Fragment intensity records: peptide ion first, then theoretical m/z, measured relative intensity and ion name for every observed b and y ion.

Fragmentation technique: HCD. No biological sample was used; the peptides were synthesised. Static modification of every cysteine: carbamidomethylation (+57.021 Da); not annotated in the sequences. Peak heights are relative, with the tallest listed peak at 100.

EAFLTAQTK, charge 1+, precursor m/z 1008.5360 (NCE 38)
147.11 12 y1
201.09 100 b2
248.16 33 y2
348.16 70 b3
376.22 12 y3
447.26 26 y4
461.24 7 b4
548.30 16 y5
562.29 6 b5
633.32 3 b6
661.39 6 y6

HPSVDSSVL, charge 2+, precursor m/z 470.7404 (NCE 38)
132.10 52 y1
231.17 7 y2
235.12 100 b2
322.15 6 b3
421.22 10 b4
536.25 6 b5
623.28 8 b6
710.31 11 b7

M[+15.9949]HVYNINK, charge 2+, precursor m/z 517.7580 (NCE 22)
147.11 29 y1
261.16 26 y2
285.10 74 b2
374.24 8 y3
384.17 54 b3
444.24 8 y7^2+
488.28 9 y4
547.23 7 b4
651.35 88 y5
661.28 23 b5
750.41 100 y6
774.36 45 b6
887.47 8 y7
888.40 38 b7

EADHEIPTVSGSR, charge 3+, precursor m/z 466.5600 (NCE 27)
175.12 4 y1
203.61 4 y4^2+
253.14 3 y5^2+
262.15 2 y2
319.17 19 y3
352.19 21 y7^2+
396.68 4 b7^2+
406.20 100 y4
447.20 2 b8^2+
453.17 4 b4
505.27 34 y5
582.22 23 b5
606.32 17 y6
695.30 39 b6
703.37 11 y7
893.40 7 b8

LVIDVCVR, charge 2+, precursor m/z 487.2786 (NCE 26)
175.12 2 y1
213.16 39 b2
326.24 2 b3
381.20 12 y6^2+
430.74 2 y7^2+
434.22 6 y3
441.27 2 b4
533.29 14 y4
648.31 33 y5
761.40 100 y6
860.47 7 y7

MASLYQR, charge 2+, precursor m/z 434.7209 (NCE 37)
175.12 58 y1
203.08 26 b2
290.12 10 b3
303.18 16 y2
466.24 51 y3
579.32 23 y4
666.36 100 y5
737.39 69 y6

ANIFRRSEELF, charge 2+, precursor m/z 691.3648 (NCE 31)
166.09 22 y1
186.09 28 b2
279.17 16 y2
299.17 12 b3
379.72 8 b6^2+
408.21 2 y3
423.24 6 b7^2+
487.76 38 b8^2+
542.28 4 y8^2+
552.28 100 b9^2+
598.82 6 y9^2+
602.34 7 b5
608.83 39 b10^2+
758.44 3 b6
780.39 10 y6

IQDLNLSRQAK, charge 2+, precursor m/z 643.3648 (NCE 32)
147.11 12 y1
218.15 7 y2
242.15 42 b2
346.21 2 y3
357.18 49 b3
408.74 2 y7^2+
465.28 14 y8^2+
470.26 5 b4
502.31 7 y4
522.79 14 y9^2+
534.79 2 b9^2+
584.30 5 b5
586.82 47 y10^2+
589.34 33 y5
702.43 23 y6
816.47 49 y7
929.55 33 y8
940.52 7 b8
1044.58 100 y9
1068.58 5 b9
1139.62 9 b10
1172.64 9 y10

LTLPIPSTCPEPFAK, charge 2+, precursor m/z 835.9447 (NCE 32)
147.11 2 y1
215.14 12 b2
218.15 3 y2
328.22 1 b3
425.28 9 b4
462.27 20 y4
538.36 1 b5
567.27 55 y10^2+
623.81 3 y11^2+
688.37 23 y6
728.88 4 y13^2+
848.40 7 y7
949.44 8 y8
1036.48 9 y9
1133.53 100 y10
1246.61 5 y11
1343.67 26 y12
1456.75 1 y13